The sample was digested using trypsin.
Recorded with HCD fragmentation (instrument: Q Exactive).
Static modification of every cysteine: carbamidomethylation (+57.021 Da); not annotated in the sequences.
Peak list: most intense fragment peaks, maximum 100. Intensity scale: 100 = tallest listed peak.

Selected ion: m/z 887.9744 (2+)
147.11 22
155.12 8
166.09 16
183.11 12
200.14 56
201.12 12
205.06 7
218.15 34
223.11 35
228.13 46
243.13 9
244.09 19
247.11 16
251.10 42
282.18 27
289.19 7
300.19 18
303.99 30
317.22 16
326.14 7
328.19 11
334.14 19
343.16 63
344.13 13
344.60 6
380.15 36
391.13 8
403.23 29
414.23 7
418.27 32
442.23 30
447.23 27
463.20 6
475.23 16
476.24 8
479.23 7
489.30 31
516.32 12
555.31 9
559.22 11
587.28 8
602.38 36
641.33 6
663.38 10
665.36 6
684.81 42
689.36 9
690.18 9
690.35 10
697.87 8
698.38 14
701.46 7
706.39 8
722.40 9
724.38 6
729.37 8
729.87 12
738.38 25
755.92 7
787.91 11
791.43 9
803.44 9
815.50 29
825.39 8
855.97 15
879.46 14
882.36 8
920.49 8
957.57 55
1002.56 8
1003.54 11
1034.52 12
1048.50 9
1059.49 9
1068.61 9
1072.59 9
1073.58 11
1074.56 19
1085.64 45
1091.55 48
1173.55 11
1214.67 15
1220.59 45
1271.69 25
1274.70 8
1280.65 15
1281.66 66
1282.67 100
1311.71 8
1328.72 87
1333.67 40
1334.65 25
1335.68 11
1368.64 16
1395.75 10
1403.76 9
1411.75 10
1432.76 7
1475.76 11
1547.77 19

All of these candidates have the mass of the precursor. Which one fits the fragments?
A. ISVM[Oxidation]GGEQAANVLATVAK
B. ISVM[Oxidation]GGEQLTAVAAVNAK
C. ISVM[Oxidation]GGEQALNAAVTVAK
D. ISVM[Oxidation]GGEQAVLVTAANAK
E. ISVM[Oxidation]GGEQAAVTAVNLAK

A
Matched b and y ions by option: 20 for A, 13 for B, 15 for C, 14 for D and 15 for E.

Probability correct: 0.99
Ion assignments:
- 147.11: y1
- 218.15: y2
- 317.22: y3
- 418.27: y4
- 489.30: y5
- 602.38: y6
- 701.46: y7
- 815.50: y8
- 957.57: y10
- 1085.64: y11
- 1214.67: y12
- 1271.69: y13
- 1328.72: y14
- 1475.76: y15
- 738.38: y15 2+
- 787.91: y16 2+
- 201.12: b2
- 300.19: b3
- 447.23: b4
- 1173.55: b12
- 200.14: y2-H2O
- 1068.61: y11-NH3
- 1411.75: y15-CH4SO
- 706.39: y15-CH4SO 2+
- 729.37: y15-H2O 2+
- 729.87: y15-NH3 2+
- 755.92: y16-CH4SO 2+
- 183.11: b2-H2O
- 282.18: b3-H2O
- 855.97: parent-CH4SO 2+
- 879.46: parent-NH3 2+
- 244.09: internal GGE
- 334.14: internal SVM[Oxidation]
- 391.13: internal M[Oxidation]GGE